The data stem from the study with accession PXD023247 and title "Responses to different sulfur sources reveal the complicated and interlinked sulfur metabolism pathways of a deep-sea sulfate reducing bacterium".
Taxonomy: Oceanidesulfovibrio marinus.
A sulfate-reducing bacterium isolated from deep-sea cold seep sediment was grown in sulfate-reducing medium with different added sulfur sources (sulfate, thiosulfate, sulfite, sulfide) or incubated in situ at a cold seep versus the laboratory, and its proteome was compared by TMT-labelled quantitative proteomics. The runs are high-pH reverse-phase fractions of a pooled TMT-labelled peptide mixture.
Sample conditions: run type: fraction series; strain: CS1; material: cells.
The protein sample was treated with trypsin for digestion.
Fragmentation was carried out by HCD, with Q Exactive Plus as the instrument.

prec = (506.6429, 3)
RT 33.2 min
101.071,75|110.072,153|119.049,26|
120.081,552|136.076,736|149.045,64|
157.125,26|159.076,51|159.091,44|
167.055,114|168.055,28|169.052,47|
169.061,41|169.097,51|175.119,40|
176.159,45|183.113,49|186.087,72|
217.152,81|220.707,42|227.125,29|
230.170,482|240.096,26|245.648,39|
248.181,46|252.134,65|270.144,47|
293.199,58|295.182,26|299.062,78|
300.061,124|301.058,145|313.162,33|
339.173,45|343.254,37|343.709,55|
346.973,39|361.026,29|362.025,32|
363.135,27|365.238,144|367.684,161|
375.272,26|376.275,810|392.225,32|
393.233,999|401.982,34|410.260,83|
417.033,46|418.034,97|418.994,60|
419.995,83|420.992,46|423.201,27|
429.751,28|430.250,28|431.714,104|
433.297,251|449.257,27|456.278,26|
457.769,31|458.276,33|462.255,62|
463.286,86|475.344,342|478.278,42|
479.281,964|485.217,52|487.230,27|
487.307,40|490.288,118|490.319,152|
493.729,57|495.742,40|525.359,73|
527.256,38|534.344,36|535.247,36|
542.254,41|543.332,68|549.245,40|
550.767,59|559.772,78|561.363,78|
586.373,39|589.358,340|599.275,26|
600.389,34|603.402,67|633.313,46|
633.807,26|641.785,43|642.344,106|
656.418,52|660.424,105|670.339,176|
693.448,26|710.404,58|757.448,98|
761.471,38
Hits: {"[TMT6plex]-LM[Oxidation]VPATGQVK[TMT6plex]": "tentative", "[TMT6plex]-IM[Oxidation]VPATGQVK[TMT6plex]": "tentative"}
These differ only by I and L, which have the same mass.
Matched peaks (best match): 101.071 = Q immonium, 230.170 = tag ion, 343.254 = b1, 376.275 = y1, 456.278 = y7-H2O^2, 475.344 = y2, 490.288 = b2, 525.359 = b3-CH4SO, 561.363 = a3, 586.373 = y3-NH3, 589.358 = b3, 603.402 = y3, 660.424 = y4, 693.448 = b5-CH4SO, 757.448 = b5, 761.471 = y5